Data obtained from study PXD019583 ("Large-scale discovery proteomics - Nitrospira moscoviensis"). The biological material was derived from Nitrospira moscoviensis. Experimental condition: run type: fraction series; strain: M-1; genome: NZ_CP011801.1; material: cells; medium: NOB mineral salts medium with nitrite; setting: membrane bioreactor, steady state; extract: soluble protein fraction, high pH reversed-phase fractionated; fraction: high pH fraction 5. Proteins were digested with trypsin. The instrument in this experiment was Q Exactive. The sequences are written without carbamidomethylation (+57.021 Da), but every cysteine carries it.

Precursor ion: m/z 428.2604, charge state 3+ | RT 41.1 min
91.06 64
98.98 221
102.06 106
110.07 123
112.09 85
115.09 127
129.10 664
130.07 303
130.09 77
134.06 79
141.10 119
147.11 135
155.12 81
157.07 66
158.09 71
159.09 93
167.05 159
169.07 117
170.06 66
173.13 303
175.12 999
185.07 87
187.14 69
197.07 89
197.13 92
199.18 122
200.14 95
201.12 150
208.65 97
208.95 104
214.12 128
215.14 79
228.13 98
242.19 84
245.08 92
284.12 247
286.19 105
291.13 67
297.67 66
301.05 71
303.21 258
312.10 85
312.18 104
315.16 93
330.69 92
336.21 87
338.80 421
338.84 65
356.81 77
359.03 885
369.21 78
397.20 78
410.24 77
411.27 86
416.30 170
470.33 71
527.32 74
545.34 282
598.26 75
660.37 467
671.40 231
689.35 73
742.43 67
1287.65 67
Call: ITVNLAPADIKK
Posterior probability: 0.90
Mods: none
Backbone bonds with an ion: 4 of 11
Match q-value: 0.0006
Protein: AAA+ ATPase domain-containing protein (NITMOv2_2237, A0A0K2GCH9)
Location: 64-75
Species: Nitrospira moscoviensis
Observed mass: 1281.759 Da
Order not shown by the fragments: I1-T2, V3-L5, P7-K11
Matched peaks: 129.10 (y1-H2O) | 671.40 (y6) | 147.11 (y1) | 197.13 (b2-H2O) | 336.21 (y6++) | 215.14 (b2) | 130.09 (y1-NH3) | 410.24 (b4-H2O) | 187.14 (a2) | 742.43 (y7)